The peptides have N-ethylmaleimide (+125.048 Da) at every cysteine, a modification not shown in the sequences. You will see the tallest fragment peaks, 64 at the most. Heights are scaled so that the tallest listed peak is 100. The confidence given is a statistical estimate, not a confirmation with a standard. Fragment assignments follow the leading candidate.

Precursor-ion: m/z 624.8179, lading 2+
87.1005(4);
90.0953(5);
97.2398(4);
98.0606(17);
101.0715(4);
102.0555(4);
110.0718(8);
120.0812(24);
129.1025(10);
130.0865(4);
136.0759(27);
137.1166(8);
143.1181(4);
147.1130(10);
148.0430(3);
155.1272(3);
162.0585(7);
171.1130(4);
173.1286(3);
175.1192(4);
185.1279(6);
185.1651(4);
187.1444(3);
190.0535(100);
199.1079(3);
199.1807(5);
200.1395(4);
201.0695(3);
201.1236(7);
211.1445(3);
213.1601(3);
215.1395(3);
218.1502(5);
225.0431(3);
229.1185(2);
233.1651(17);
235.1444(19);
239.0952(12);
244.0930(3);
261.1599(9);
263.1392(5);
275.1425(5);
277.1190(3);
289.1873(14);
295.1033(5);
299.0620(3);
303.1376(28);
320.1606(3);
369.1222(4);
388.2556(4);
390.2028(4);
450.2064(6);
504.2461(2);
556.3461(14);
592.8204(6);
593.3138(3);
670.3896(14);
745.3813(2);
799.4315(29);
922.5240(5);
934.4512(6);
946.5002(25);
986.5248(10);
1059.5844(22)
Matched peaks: y1 +K (147.1130), y2 +A (218.1502), y3 +A (289.1873), y4 +V (388.2556), y6 +PA (556.3461), y7 +N (670.3896), y8 +E (799.4315), y9 +F (946.5002), y10 +L (1059.5844), b1 +[Acetyl]-M[Oxidation] (190.0535), b2 +L (303.1376), b3 +F (450.2064), y1-H2O (129.1025), y1-NH3 (130.0865), y2-H2O (200.1395), y2-NH3 (201.1236), a1 (162.0585), a2 (275.1425), parent-CH4SO++ (592.8204), int(AV-CO) (143.1181), int(AV) (171.1130), int(LF-CO) (233.1651), int(EN) (244.0930), int(LF) (261.1599), int(FE) (277.1190), int(LFE) (390.2028), int(LFEN) (504.2461), Imm-E (102.0555), Imm-F (120.0812)
Shortlist: {"[Acetyl]-M[Oxidation]LFENPAVAAK": "99%"}
Mods: acetylation on the N-terminus and oxidation on M1 | Formula: C56H89N13O17S | Monoisotopic mass: 1247.6220 Da | Precursor mass error: -0.6 ppm | Explained intensity: 66% | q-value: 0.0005 | Protein: RH49436p (msi, Q8MS04) | Position in protein: 1-11 | Residues whose order the peaks leave open: P6-A7

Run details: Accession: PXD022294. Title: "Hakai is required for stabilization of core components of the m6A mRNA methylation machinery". Species of origin: Drosophila melanogaster. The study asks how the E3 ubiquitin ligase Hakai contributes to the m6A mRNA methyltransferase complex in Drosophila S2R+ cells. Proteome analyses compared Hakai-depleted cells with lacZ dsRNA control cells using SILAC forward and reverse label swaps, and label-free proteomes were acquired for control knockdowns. Conditions of this sample: strain: S2R+; material: cells; silac mix: Hakai knockdown (heavy) vs lacZ control knockdown (light), forward. enzyme=trypsin. How were the spectra acquired? On Q Exactive Plus, using HCD.